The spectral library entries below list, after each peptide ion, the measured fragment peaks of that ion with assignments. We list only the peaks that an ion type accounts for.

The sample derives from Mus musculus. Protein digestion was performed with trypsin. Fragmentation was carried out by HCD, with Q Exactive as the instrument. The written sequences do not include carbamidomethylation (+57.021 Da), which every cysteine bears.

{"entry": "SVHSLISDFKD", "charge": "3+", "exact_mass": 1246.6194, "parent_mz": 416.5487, "x": [88.040,110.072,120.081,134.045,159.113,173.129,175.072,201.123,203.066,207.088,225.098,237.135,245.114,262.140,276.171,306.156,320.172,324.167,338.183,350.135,391.199,393.189,409.209,411.200,451.268,484.749,506.274,611.266,637.370,821.419], "intensity": [0.08,0.57,1.00,0.06,0.29,0.06,0.13,0.10,0.18,0.12,0.21,0.06,0.08,0.65,0.55,0.12,0.08,0.38,0.08,0.07,0.05,0.56,0.63,0.53,0.07,0.06,0.81,0.62,0.08,0.09], "ion": ["immonium D","immonium H","immonium F","y1","a2","int. SL-CO","int. SD-CO","int. SL","int. SD","int. HS-H2O","int. HS","int. VH","y2-NH3","y2","int. FK","b3-H2O","int. HSL-H2O","b3","int. HSL","int. SDF","y3-H2O","b4-H2O","y3","b4","int. HSLI","b9-H2O++","b5-H2O","y5","b6","b8-H2O"]}
Est. probability: 0.98